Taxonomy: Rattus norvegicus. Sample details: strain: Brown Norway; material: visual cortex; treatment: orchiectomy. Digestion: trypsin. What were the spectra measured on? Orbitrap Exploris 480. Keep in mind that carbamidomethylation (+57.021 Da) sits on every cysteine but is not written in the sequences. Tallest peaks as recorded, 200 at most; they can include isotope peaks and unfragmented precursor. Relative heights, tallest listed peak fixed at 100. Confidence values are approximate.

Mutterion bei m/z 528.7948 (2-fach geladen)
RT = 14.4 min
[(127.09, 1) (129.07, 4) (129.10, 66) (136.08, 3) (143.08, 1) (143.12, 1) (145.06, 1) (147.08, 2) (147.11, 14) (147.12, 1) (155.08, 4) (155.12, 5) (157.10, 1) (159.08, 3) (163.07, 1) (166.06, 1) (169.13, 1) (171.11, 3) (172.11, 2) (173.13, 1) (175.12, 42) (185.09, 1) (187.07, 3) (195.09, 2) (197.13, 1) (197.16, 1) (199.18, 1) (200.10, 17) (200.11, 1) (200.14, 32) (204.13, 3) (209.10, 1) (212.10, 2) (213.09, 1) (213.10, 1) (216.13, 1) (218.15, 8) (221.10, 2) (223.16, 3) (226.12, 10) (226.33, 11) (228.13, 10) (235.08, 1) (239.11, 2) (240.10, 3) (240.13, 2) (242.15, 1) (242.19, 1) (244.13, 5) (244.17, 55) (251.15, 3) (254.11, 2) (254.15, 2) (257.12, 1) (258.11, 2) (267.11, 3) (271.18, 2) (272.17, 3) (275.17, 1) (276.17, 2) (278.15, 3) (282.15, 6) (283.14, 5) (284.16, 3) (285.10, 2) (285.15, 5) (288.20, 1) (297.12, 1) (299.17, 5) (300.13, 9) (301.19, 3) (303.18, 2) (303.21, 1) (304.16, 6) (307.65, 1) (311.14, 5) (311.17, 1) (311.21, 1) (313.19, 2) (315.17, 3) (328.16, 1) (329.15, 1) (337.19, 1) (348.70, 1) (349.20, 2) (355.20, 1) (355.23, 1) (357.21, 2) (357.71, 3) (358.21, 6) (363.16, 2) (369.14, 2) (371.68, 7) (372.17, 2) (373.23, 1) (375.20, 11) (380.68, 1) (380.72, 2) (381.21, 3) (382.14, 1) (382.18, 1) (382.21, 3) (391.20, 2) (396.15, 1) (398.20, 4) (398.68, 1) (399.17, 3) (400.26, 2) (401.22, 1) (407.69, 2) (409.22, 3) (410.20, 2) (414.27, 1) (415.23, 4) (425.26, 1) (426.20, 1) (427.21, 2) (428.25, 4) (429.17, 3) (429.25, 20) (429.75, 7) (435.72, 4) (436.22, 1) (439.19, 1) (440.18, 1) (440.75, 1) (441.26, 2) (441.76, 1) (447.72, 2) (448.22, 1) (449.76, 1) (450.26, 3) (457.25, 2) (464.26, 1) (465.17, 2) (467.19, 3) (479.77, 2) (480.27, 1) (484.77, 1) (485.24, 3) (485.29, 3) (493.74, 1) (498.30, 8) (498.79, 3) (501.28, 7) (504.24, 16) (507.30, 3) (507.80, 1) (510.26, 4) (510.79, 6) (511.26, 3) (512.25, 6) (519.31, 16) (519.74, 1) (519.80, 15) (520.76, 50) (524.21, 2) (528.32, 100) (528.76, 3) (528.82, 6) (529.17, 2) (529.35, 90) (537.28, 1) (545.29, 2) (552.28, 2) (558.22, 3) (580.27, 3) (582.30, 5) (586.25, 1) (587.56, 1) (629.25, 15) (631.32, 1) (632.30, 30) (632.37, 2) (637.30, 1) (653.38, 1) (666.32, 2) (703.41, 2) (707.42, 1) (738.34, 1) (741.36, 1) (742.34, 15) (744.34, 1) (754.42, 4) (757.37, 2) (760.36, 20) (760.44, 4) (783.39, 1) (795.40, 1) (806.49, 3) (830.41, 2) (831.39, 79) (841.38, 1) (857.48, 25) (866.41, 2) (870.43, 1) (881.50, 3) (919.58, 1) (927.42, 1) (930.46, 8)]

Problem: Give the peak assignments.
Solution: y1+ at 175.12; y8+ at 857.48; y8++ at 429.25; b2+ at 200.10; y4-H2O+ at 501.28; y8++ isotope at 429.75; y2+ at 304.16; y7+ at 760.44; y5+ at 632.37; y6+ at 703.41; y3+ at 391.20; y7++ at 380.72; a2+ at 172.11; y9-NH3++ at 484.77

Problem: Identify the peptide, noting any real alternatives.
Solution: AQPGALKSER
Confidence: 0.99
Likely also present: QVAQQEAER/2 at m/z 529.76, with b2+ at 228.13; b3+ at 299.17; y3+ at 375.20; y4+ at 504.24; y5+ at 632.30; y6+ at 760.36; y7+ at 831.39; y8+ at 930.46